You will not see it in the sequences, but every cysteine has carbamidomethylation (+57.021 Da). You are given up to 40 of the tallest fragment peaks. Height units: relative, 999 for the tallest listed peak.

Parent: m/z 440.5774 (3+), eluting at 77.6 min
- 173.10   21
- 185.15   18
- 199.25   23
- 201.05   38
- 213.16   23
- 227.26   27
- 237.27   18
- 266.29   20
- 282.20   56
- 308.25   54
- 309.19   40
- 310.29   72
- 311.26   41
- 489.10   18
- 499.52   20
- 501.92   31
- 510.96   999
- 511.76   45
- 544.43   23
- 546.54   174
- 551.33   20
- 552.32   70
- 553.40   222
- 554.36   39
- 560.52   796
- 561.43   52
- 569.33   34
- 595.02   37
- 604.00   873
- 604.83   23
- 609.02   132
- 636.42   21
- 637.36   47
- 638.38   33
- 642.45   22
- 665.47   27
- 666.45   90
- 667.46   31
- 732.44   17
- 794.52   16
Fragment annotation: y7 at 794.52; y9²⁺ at 510.96; y10²⁺ at 560.52; y11²⁺ at 604.00; b2 at 201.05; b3-H2O at 282.20; a2 at 173.10
Interpretation: ISVPEGVESFKK (90%)
Mods: none
Chemical formula: C60H98N14O19
Matched intensity: 64%
Bond coverage: 4 of 11
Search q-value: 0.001
Source protein: PilZ domain-containing protein (B9G79_06625, A0A1Z3N715)
Species: Bdellovibrio bacteriovorus
Order not fixed by the main ion series: P4-E5, G6-K12

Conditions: Sample details: organism: Bdellovibrio bacteriovorus; material: cells; extract: sucrose gradient top fraction (soluble cytosolic proteins); method: LTQ Orbitrap Velos, CID, 120 min stepped gradient. The peptides result from digestion with trypsin. MS2 fragmentation method: CID. Fragment m/z values are accurate only to about 0.5.